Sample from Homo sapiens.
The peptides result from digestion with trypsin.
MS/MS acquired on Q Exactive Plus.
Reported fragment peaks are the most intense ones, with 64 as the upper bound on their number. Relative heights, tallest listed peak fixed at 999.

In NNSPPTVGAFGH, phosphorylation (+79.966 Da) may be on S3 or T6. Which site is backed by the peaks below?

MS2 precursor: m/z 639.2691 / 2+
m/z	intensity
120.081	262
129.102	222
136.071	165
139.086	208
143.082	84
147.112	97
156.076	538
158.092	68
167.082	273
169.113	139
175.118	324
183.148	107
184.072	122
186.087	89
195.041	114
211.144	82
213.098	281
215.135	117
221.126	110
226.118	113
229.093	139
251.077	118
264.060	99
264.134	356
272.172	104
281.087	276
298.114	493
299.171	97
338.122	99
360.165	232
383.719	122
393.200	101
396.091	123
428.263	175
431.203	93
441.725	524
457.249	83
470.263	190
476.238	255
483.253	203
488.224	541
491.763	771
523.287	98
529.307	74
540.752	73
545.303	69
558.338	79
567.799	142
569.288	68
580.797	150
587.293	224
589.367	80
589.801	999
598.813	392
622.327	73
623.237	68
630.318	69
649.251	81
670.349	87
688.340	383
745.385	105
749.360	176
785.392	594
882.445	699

S3 accounts for y9 2+ at 441.725, y8 at 785.392 and y9 at 882.445, which T6 cannot do. The site is S3: NNS[+79.9663]PPTVGAFGH.

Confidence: 99%
Fragment assignments: 156.076 y1 +H, 213.098 y2 +G, 360.165 y3 +F, 431.203 y4 +A, 488.224 y5 +G, 587.293 y6 +V, 688.340 y7 +T, 785.392 y8 +P, 393.200 y8 2+, 882.445 y9 +P, 441.725 y9 2+, 229.093 b2 +NN, 396.091 b3 +S[+79.9663], 476.238 y10-H3PO4 2+, 298.114 b3-H3PO4, 749.360 b8-H3PO4, 523.287 int(PPTVGA), 120.081 imm F